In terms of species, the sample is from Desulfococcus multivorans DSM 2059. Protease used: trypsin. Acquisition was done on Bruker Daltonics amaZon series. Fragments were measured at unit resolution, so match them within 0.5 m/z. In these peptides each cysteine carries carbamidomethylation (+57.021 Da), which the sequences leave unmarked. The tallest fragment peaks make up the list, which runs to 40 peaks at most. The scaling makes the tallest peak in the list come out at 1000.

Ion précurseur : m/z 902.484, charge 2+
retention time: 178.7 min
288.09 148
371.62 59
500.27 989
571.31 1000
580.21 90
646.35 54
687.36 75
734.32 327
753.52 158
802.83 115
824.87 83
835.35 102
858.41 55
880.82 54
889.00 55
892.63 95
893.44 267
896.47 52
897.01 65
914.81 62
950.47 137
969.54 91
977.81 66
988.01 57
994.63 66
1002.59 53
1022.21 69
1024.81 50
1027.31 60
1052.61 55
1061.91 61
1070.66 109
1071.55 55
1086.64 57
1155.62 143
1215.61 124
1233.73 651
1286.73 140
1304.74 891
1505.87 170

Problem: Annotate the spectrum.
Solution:
m/z 288.09: y2
m/z 500.27: y4
m/z 571.31: y5
m/z 580.21: b6
m/z 734.32: y6
m/z 753.52: y13^2
m/z 802.83: y14^2
m/z 835.35: y7
m/z 893.44: prec-18^2
m/z 969.54: b9
m/z 1052.61: b10-18
m/z 1070.66: b10
m/z 1071.55: b10+i
m/z 1215.61: b11-18
m/z 1233.73: b11
m/z 1286.73: b12-18
m/z 1304.74: b12
m/z 1505.87: y13

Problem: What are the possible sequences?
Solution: AQVPLAEFLTYAPDLR
Certainty: 0.99
Runners-up: n/a

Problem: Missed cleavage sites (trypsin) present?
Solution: Missed cleavages: none.